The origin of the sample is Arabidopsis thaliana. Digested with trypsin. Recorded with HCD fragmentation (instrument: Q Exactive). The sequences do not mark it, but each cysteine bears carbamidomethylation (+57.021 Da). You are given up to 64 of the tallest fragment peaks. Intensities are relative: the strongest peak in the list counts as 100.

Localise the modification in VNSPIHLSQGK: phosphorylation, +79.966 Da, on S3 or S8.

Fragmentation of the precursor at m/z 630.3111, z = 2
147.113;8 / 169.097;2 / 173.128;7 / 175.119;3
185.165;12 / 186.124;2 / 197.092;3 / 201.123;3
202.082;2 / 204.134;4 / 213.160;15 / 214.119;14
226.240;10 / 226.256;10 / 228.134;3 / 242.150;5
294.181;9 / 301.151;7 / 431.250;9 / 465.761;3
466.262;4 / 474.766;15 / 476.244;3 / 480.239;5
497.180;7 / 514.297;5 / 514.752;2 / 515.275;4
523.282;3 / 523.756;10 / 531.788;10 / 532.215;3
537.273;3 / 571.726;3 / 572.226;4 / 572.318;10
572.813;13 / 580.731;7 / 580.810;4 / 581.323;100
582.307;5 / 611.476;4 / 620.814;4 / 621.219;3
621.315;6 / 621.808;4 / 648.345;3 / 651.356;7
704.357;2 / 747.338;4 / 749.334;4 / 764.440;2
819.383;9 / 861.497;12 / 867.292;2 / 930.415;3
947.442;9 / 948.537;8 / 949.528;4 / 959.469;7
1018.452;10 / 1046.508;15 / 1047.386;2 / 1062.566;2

There is a fit between b3 at 301.151, y8^2 at 480.239 and y8 at 959.469 and S8, and none between b3 at 301.151, y8^2 at 480.239 and y8 at 959.469 and S3. The site is S8, that is, VNSPIHLS[Phospho]QGK.

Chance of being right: 99%
What each peak is: 147.113: y1, 204.134: y2, 749.334: y6, 959.469: y8, 480.239: y8^2, 1046.508: y9, 523.756: y9^2, 214.119: b2, 301.151: b3, 648.345: b6, 514.297: y5-98, 651.356: y6-98, 764.440: y7-98, 861.497: y8-98, 431.250: y8-98^2, 474.766: y9-98^2, 514.752: y9-18^2, 1062.566: y10-98, 531.788: y10-98^2, 197.092: b2-17, 186.124: a2, 581.323: parent-98^2, 202.082: internal NS